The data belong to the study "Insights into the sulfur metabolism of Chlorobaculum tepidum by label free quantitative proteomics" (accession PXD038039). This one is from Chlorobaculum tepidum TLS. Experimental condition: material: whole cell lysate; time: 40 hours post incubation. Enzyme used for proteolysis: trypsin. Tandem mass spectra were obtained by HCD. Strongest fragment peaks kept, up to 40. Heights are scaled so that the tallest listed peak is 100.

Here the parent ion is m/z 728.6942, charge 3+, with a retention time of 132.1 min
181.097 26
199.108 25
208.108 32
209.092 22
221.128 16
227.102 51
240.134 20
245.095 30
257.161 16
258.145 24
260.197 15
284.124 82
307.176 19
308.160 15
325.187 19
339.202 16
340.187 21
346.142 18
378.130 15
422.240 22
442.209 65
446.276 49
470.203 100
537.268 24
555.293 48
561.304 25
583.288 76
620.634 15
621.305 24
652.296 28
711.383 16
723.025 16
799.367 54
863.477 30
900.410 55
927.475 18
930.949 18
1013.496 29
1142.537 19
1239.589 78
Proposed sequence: QPVPM[Oxidation]TFKPEITFDDFQK, probability 99%
Formula: C101H150N22O30S | Precursor error: -0.1 ppm | Matched intensity: 45% | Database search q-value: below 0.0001 | Species: Chlorobaculum tepidum
Annotated peaks:
| m/z | ion |
|---|---|
| 208.108 | b2-H2O |
| 209.092 | b2-NH3 |
| 257.161 | y2-H2O |
| 258.145 | y2-NH3 |
| 307.176 | b3-H2O |
| 308.160 | b3-NH3 |
| 325.187 | b3 |
| 340.187 | int PEI |
| 346.142 | int PM[Oxidation]T |
| 378.130 | int FDD |
| 422.240 | b4 |
| 537.268 | y4 |
| 620.634 | y15+++ |
| 621.305 | int PM[Oxidation]TFK |
| 652.296 | y5 |
| 723.025 | precursor-NH3+++ |
| 799.367 | y6 |
| 900.410 | y7 |
| 927.475 | b8-H2O |
| 1013.496 | y8 |
| 1142.537 | y9 |
| 1239.589 | y10 |